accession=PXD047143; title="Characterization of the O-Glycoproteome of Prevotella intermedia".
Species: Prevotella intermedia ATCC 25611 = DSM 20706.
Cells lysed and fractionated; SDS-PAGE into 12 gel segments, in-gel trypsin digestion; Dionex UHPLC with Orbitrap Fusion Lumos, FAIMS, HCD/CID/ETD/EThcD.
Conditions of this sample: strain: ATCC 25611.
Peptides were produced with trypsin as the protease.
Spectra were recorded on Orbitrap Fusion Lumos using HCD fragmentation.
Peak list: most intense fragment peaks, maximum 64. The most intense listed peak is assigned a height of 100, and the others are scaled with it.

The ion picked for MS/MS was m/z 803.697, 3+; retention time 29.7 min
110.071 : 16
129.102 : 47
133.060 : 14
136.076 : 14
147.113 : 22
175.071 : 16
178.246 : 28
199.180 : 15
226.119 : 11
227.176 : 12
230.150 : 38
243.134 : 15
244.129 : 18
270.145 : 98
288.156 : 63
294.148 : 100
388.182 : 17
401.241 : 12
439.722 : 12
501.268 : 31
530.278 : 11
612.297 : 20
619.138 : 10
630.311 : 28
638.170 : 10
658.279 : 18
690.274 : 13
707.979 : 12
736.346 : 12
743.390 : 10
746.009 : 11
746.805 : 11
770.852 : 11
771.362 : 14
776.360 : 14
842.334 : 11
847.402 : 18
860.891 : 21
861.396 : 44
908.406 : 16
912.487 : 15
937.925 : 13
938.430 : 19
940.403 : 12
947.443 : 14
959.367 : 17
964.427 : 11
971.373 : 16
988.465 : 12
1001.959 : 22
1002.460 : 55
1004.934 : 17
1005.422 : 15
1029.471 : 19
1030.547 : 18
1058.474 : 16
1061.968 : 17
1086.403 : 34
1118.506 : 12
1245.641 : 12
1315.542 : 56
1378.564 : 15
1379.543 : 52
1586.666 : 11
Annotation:
- 147.113: y1 +K
- 294.148: y2 +M(+15.99)
- 959.367: y7
- 1379.543: y11
- 690.274: y11(2+)
- 940.403: y16(2+)
- 1004.934: y17(2+) +E
- 707.979: y18(3+) +L
- 175.071: b2 +SS
- 288.156: b3 +L
- 401.241: b4 +L
- 530.278: b5 +E
- 1030.547: b10
- 1058.474: b19(2+)
- 129.102: y1-H2O
- 230.150: y2-CH4SO
- 1315.542: y11-CH4SO
- 658.279: y11-CH4SO(2+)
- 908.406: y16-CH4SO(2+)
- 270.145: b3-H2O
- 771.362: b8-H2O
- 388.182: int(GSDK)
- 110.071: imm(H)
- 136.076: imm(Y)
Proposed peptide: SSLLEGSDKIPEGHYEEEN(+0.98)M(+15.99)K
Assignment confidence: probable
Modified residues: deamidation on N19 and oxidation on M20
Intensity explained: 51%
Bonds covered: 8 of 20
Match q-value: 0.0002
From protein: 7-cyano-7-deazaguanine synthase (queC, A0A3R8HMV7)
Location: 70-90
Residues whose order the peaks leave open: G6-I10, P11-H14, Y15-N19